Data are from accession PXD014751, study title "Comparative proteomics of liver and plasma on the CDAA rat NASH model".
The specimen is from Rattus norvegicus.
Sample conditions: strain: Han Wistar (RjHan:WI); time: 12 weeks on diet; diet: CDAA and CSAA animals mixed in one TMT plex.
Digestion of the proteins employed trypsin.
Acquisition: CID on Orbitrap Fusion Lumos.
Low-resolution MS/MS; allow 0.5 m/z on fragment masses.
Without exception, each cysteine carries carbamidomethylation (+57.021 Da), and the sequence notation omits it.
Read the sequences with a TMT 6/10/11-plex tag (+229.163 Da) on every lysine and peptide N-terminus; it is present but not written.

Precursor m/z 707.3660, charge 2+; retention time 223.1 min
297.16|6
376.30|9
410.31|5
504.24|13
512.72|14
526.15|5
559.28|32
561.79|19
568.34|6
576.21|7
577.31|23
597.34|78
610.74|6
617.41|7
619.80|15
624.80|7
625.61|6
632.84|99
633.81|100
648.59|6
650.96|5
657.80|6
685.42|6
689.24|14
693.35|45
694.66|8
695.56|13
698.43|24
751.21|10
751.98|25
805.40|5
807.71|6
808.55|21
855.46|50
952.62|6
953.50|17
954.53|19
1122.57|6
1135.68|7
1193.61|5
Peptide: YFDTVPVAAAM (high)
Modifications: only the fixed ones
Formula: C63[13C]4H101N12[15N]O18S
Calculated monoisotopic mass: 1412.7213 Da
Error: -2.7 ppm
Explained intensity: 16%
Backbone bonds with an ion: 4 of 10
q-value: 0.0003
Protein match: Splicing factor 3B subunit 3 (Sf3b3, E9PT66)
Protein's organism: Rattus norvegicus
Observed mass: 1412.717 Da
Termini: one end was not made by the enzyme
Labelled peaks: 855.46 [b5], 559.28 [y6], 698.43 [precursor-18^2+], 952.62 [b6], 1122.57 [b8], 1193.61 [b9]